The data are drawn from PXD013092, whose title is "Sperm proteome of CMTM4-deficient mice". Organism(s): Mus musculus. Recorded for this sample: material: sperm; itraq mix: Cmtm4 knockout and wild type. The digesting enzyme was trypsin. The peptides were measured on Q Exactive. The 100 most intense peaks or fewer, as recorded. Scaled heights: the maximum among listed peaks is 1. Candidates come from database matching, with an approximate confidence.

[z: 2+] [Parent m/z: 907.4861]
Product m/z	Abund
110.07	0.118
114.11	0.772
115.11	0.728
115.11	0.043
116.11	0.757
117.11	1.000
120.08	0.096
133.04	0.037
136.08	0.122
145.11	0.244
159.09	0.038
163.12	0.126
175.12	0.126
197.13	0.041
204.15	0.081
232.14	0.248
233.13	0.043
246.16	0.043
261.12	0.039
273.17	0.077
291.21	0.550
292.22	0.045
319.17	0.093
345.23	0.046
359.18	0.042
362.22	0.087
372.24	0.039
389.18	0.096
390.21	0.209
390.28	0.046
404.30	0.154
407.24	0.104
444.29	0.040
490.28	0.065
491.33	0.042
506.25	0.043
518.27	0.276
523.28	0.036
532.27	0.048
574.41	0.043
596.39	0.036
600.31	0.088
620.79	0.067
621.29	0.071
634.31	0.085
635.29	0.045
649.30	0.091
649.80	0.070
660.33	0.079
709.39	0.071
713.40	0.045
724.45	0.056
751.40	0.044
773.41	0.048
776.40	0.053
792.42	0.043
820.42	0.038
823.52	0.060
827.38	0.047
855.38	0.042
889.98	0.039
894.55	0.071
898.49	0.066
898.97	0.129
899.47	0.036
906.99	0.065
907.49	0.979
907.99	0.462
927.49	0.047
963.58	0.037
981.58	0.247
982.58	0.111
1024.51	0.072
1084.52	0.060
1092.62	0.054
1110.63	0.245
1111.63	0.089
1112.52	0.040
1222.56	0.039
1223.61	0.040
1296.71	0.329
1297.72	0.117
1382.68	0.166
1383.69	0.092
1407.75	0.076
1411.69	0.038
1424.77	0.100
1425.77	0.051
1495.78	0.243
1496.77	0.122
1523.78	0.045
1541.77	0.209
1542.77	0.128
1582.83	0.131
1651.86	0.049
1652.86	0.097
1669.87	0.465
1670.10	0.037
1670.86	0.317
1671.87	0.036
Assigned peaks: none made
Match: not identified
Precursor neutral mass: 1812.958 Da